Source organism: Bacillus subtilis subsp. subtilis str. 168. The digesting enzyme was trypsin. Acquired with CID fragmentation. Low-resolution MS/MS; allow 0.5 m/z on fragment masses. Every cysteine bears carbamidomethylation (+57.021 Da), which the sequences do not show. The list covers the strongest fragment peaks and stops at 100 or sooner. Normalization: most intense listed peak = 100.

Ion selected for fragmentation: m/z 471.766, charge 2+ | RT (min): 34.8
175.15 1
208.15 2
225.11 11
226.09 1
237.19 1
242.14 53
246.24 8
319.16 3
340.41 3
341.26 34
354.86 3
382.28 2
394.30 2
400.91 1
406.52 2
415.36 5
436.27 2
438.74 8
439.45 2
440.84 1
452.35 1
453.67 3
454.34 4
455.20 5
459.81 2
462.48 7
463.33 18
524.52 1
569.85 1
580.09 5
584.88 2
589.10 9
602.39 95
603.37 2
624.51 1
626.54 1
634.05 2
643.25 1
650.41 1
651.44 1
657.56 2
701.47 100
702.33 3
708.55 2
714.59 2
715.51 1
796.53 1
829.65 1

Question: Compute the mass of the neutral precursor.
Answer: 941.517 Da, from (m/z − 1.00728) × 2.

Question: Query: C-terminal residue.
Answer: K, lysine.

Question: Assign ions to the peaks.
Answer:
319.16 y_3
602.39 y_6
701.47 y_7
415.36 y_8++
242.14 b_2
341.26 b_3
225.11 b_2-NH3
603.37 y_6 isotope
702.33 y_7 isotope

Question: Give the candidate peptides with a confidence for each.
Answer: LQVPADATK
Reliability: high, 99%
Other candidates: none in contention

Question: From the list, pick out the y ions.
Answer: y3, y6, y7 and y8.

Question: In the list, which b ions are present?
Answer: b2 and b3.